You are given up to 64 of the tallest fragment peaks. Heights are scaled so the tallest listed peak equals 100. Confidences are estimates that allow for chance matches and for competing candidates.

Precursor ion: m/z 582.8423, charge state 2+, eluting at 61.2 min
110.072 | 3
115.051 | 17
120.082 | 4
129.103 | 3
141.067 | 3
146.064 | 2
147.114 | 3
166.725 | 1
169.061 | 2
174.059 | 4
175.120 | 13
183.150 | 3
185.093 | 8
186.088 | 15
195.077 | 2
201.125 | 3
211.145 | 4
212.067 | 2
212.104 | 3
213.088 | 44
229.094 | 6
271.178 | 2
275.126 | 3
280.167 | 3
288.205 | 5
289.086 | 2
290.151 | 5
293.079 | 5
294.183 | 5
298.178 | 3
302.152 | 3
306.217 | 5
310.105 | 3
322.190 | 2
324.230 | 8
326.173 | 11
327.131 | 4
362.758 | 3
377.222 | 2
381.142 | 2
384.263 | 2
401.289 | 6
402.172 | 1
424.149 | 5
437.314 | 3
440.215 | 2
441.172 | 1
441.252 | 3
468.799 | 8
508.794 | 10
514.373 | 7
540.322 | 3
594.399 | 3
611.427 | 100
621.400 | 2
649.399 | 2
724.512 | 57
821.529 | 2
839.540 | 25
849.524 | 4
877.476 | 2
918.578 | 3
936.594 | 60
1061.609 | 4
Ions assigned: 175.12 -> y1 +R; 288.21 -> y2 +I; 401.29 -> y3 +L; 514.37 -> y4 +I; 611.43 -> y5 +P; 306.22 -> y5²⁺; 724.51 -> y6 +L; 362.76 -> y6²⁺; 839.54 -> y7 +D; 936.59 -> y8 +P; 468.80 -> y8²⁺; 115.05 -> b1 +[Carbamyl]-A; 229.09 -> b2 +N; 441.17 -> b4 +PD; 877.48 -> b8; 271.18 -> y2-NH3; 384.26 -> y3-NH3; 594.40 -> y5-NH3; 821.53 -> y7-H2O; 918.58 -> y8-H2O; 212.07 -> b2-NH3; 424.15 -> b4-NH3; 183.15 -> int(LP-CO); 185.09 -> int(PD-CO); 211.15 -> int(LP); 212.10 -> int(NP); 213.09 -> int(PD); 324.23 -> int(LPI); 326.17 -> int(PDL); 327.13 -> int(NPD); 437.31 -> int(LPIL); 440.22 -> int(NPDL); 649.40 -> int(PDLPIL)
Shortlist:
1. [Carbamyl]-ANPDLPILIR (confidence 99%)
Calculated mass: 1163.6663 Da; Precursor mass error: +3.3 ppm; Source protein: NADH dehydrogenase [ubiquinone] 1 alpha subcomplex subunit 2 (NDUFA2, O43678); Protein positions: 47-56; Taxon: Homo sapiens; Measured neutral mass: 1163.670 Da; Residues the ladder does not order: none

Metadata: organism=Homo sapiens. Sample details: clinical group: histologically normal; time: adult; material: heart; extract: basic reversed-phase peptide fractionation; method: basic reversed-phase fractionation, LTQ Orbitrap Velos; fraction: 21. Protease for the digest: trypsin. Fragmentation mode: HCD.